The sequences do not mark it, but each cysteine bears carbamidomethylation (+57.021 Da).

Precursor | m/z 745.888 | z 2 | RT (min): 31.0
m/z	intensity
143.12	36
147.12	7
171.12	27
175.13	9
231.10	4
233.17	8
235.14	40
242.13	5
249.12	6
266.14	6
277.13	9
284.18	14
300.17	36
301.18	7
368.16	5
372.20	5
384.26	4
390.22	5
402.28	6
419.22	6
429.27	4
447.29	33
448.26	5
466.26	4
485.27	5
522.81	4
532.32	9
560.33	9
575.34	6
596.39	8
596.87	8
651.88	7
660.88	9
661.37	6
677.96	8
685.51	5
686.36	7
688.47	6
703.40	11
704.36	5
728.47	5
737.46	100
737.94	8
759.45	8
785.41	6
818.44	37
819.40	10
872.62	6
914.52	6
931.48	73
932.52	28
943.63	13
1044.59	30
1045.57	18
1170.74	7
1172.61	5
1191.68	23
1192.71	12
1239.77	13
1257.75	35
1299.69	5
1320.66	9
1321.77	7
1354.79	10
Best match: GIEFILDQQYHK (very high, 99%)
Modified residues: none
Molecular formula: C69H103N17O20
Calculated mass: 1489.7565 Da
Share of listed intensity explained: 57%
Bond coverage: 9 of 11
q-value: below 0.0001
Source protein: Biotin/lipoyl attachment domain-containing protein (Nmar_0274, A9A342)
Organism: Nitrosopumilus maritimus
Observed mass: 1489.761 Da
Fragment assignments:
143.12	36	a2
147.12	7	y1
171.12	27	b2
175.13	9	?
231.10	4	?
233.17	8	?
235.14	40	?
242.13	5	?
249.12	6	?
266.14	6	y2-H2O
277.13	9	?
284.18	14	y2
300.17	36	b3
301.18	7	?
368.16	5	?
372.20	5	?
384.26	4	?
390.22	5	?
402.28	6	?
419.22	6	a4
429.27	4	?
447.29	33	y3 or b4
448.26	5	?
466.26	4	y7++
485.27	5	?
522.81	4	y8++
532.32	9	a5
560.33	9	b5
575.34	6	y4
596.39	8	y9++
596.87	8	?
651.88	7	y10-H2O++
660.88	9	y10++
661.37	6	?
677.96	8	?
685.51	5	?
686.36	7	y5-NH3
688.47	6	?
703.40	11	y5
704.36	5	y5 iso1
728.47	5	?
737.46	100	?
737.94	8	?
759.45	8	?
785.41	6	?
818.44	37	y6
819.40	10	y6 iso1
872.62	6	?
914.52	6	y7-NH3
931.48	73	y7
932.52	28	y7 iso1
943.63	13	?
1044.59	30	y8
1045.57	18	y8 iso1
1170.74	7	?
1172.61	5	?
1191.68	23	y9
1192.71	12	y9 iso1
1239.77	13	?
1257.75	35	?
1299.69	5	?
1320.66	9	y10
1321.77	7	y10 iso1
1354.79	10	?

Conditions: The sample material stems from Nitrosopumilus maritimus SCM1. Recorded for this sample: strain: SCM1; material: whole cells; medium: trace metal clean medium with 1 mM ammonia. Peptides were produced with trypsin as the protease. The experiment used Orbitrap Fusion as its mass spectrometer. Fragments were measured at unit resolution, so match them within 0.5 m/z.